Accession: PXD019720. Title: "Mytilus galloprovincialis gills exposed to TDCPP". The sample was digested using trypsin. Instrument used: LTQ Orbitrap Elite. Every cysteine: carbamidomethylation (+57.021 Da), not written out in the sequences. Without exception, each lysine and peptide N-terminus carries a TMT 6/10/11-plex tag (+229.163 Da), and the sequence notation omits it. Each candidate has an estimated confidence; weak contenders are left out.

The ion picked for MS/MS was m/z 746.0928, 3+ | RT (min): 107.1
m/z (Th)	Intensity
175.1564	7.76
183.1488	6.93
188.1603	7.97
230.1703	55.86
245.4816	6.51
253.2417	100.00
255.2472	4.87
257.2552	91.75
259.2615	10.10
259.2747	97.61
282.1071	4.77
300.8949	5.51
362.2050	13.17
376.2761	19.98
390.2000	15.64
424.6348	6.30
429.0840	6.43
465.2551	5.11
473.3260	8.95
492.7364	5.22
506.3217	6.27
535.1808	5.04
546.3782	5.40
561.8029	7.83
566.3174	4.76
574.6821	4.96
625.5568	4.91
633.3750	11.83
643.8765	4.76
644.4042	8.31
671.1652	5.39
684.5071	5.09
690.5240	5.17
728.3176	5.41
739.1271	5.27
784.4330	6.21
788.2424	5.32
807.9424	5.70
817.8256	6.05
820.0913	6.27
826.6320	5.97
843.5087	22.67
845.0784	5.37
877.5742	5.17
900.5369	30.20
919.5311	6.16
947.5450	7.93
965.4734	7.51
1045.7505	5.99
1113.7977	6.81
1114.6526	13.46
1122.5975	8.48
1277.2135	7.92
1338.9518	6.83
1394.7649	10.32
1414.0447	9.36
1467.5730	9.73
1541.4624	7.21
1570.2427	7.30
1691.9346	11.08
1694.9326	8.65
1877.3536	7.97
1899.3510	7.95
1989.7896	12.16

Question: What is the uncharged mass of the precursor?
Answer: Computed: 2235.257 Da. Method: (m/z − 1.00728) × 3.

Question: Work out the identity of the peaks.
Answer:
| m/z | ion |
|---|---|
| 376.2761 | y1+ +K |
| 633.3750 | y3+ +QE |
| 843.5087 | y5+ +PI |
| 900.5369 | y6+ +G |
| 1114.6526 | y8+ +TL |
| 390.2000 | b1+ +C |
| 1122.5975 | b5+ |
| 561.8029 | b5++ |
| 362.2050 | a1+ |
| 230.1703 | tag ion |

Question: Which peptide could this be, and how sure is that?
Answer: CPYKDTLGPIQEK
Posterior probability: 99%

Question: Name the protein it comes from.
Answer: Eukaryotic translation initiation factor 3 subunit G (MGAL_10B086930, A0A8B6FYC3), residues 298 to 310.

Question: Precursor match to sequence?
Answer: theoretical_mz=746.0920; error=+1.1 ppm.

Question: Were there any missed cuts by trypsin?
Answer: 1 left uncut: after K4.

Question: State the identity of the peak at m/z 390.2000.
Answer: What appears at m/z 390.2000 is b1+, namely the first residue (C), charge 1+.